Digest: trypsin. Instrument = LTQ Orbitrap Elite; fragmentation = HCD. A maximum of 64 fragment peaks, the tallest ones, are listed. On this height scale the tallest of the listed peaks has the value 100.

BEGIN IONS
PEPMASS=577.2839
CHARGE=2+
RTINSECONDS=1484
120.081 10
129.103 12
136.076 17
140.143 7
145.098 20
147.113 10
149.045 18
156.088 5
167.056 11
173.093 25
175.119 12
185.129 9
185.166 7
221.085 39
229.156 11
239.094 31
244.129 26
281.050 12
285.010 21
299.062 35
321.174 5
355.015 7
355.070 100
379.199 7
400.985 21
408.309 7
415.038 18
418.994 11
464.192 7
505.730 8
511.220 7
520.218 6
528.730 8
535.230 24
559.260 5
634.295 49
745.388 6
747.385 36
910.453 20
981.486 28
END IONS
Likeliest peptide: TAAYIVAC[Carbamidomethyl]ER (firm, 99%)
Modifications: carbamidomethylation on C8
Share of listed intensity explained: 37%
Bond coverage: 7 of 9
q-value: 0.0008
Observed mass: 1152.553 Da
Order not shown by the fragments: T1-A2, C8-E9
Fragment ions: 136.076 [imm. Y], 145.098 [a2], 173.093 [b2], 175.119 [y1], 244.129 [b3], 464.192 [y3], 535.230 [y4], 634.295 [y5], 747.385 [y6], 910.453 [y7], 981.486 [y8]